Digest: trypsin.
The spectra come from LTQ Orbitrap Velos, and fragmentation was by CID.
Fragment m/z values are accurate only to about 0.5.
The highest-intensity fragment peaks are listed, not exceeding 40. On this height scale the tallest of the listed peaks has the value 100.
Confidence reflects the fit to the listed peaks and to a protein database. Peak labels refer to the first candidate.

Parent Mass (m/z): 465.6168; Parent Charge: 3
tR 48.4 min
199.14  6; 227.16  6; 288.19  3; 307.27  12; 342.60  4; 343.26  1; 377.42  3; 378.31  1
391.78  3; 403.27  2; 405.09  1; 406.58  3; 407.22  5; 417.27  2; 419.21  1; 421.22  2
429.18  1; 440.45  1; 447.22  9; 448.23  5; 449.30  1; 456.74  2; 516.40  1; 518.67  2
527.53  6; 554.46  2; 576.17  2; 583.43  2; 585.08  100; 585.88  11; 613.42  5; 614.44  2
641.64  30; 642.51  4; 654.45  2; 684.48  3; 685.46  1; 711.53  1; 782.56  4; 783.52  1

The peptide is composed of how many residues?
It has 12 residues.

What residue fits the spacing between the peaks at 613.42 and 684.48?
Between the peaks lies a gap of 71.06, matching alanine (A), for which the residue mass is 71.04.

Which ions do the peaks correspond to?
288.19,y2
613.42,y5
307.27,y5++
684.48,y6
527.53,y9++
585.08,y10++
641.64,y11++
227.16,b2
711.53,b6
782.56,b7
391.78,b7++
199.14,a2
614.44,y5 isotope
685.46,y6 isotope
783.52,b7 isotope

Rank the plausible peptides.
ILDQLKAPVEIR
Confidence: very strong
Also possible: none close